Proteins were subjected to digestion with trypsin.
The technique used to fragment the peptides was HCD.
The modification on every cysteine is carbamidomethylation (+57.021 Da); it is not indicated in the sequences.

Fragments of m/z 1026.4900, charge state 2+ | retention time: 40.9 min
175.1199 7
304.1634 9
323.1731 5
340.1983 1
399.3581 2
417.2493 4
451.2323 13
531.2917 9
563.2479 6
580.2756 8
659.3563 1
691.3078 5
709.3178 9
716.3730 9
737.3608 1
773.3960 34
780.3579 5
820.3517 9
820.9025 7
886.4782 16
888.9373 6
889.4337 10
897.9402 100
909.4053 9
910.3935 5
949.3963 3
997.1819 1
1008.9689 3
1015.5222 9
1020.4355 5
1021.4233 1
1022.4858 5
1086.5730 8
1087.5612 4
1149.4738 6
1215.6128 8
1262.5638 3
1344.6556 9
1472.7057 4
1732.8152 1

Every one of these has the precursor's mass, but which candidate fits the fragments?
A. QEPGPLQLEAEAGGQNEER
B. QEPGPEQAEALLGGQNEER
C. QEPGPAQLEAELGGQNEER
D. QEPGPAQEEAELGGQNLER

Answer: D

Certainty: high, 99%
Assigned peaks: {"y1": 175.1199, "y2": 304.1634, "int(PGPA)": 323.1731, "y3": 417.2493, "int(PGPAQ)": 451.2323, "y4": 531.2917, "b6-NH3": 563.2479, "b6": 580.2756, "y5": 659.3563, "b7-NH3": 691.3078, "y6": 716.3730, "y7": 773.3960, "b8-NH3": 820.3517, "y15++": 820.9025, "y8": 886.4782, "y17-H2O++": 888.9373, "y17-NH3++": 889.4337, "y17++": 897.9402, "b9-NH3": 949.3963, "y9": 1015.5222, "b10-NH3": 1020.4355, "b11-NH3": 1149.4738, "y11": 1215.6128, "b12-NH3": 1262.5638, "y12": 1344.6556, "y13": 1472.7057}